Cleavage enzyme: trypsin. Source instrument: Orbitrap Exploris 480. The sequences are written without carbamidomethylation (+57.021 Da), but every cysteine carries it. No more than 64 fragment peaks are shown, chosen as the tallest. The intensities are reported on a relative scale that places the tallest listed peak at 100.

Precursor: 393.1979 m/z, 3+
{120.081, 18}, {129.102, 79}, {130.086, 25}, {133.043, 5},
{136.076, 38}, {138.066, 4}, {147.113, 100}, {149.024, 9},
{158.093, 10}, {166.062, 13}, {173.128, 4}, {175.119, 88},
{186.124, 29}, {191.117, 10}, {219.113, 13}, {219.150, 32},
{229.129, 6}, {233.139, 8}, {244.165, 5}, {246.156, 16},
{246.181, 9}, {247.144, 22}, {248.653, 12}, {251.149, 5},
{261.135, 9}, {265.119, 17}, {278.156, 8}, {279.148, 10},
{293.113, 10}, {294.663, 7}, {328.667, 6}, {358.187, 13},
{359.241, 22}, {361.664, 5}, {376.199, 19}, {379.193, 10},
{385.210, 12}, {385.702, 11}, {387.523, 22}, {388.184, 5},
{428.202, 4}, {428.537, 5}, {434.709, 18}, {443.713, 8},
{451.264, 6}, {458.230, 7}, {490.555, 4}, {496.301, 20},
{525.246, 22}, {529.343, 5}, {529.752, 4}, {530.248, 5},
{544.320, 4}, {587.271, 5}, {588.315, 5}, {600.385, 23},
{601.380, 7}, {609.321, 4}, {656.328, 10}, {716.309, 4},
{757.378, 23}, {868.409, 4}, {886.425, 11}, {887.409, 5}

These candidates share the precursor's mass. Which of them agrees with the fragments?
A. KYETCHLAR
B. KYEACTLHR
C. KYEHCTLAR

Answer: A (KYETCHLAR). b and y ions that find a matching peak: 12 for A, 6 for B and 8 for C.

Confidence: 0.99
Identified fragments: y1 (175.119) | Imm-Y (136.076) | y6 (757.378) | y3 (359.241) | precursor-NH3+++ (387.523) | y8++ (525.246) | y4 (496.301) | y7-H2O++ (434.709) | y2 (246.156) | y4++ (248.653) | y7 (886.425) | y6++ (379.193) | y5 (656.328) | y1-NH3 (158.093) | y7++ (443.713) | y2-NH3 (229.129) | y5++ (328.667) | Imm-C(cam) (133.043) | y7-H2O (868.409)